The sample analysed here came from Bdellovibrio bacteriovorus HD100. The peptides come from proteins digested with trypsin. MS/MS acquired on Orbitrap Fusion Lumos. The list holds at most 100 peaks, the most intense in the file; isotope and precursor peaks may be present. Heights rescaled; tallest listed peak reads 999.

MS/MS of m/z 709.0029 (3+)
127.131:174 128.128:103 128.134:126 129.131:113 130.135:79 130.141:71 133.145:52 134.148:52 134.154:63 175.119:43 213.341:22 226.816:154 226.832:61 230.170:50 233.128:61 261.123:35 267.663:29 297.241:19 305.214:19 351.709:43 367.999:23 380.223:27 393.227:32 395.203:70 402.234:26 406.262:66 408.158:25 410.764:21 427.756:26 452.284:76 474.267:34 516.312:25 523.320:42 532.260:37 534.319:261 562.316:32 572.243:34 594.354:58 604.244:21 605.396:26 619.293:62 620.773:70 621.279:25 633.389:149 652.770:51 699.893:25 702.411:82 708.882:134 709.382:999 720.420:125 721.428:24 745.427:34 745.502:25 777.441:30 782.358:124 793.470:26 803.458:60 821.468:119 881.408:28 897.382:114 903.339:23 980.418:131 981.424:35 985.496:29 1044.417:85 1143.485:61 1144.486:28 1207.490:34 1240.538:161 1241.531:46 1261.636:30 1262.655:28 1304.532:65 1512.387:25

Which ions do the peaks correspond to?
175.12 [y1] | 395.20 [y3] | 532.26 [y4] | 619.29 [y5] | 782.36 [y6] | 897.38 [y7] | 1044.42 [y8] | 1207.49 [y9] | 604.24 [y9++] | 1304.53 [y10] | 652.77 [y10++] | 406.26 [b1] | 534.32 [b2] | 633.39 [b3] | 720.42 [b4] | 821.47 [b5] | 980.42 [y8-CH4SO] | 1143.49 [y9-CH4SO] | 572.24 [y9-CH4SO++] | 1240.54 [y10-CH4SO] | 620.77 [y10-CH4SO++] | 516.31 [b2-H2O] | 702.41 [b4-H2O] | 803.46 [b5-H2O] | 605.40 [a3] | 793.47 [a5] | 233.13 [int(PY-CO)] | 261.12 [int(PY)] | 408.16 [int(PYM(+15.99))] | 305.21 [tag ion] | 127.13 [tag reporter] | 128.13 [tag reporter] | 128.13 [tag reporter] | 129.13 [tag reporter] | 130.14 [tag reporter] | 130.14 [tag reporter] | 133.15 [tag reporter] | 134.15 [tag reporter] | 134.15 [tag reporter] | 621.28 [y10-CH4SO++ M+1] | 721.43 [b4 M+1] | 981.42 [y8-CH4SO M+1] | 1144.49 [y9-CH4SO M+1]

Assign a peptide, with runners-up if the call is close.
1. (+304.21)-TQVSTPYM(+15.99)DYSHGYR | confident

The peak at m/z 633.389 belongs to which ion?
m/z 633.389 is identified as b3, representing the first 3 residues (TQV), charge 1+.

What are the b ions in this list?
b1, b2, b3, b4 and b5.

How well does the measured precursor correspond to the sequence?
Calculated m/z: 709.0042; error: -1.8 ppm.

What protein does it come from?
Uncharacterized protein (Bd2005, Q6MLK3), residues 155 to 169.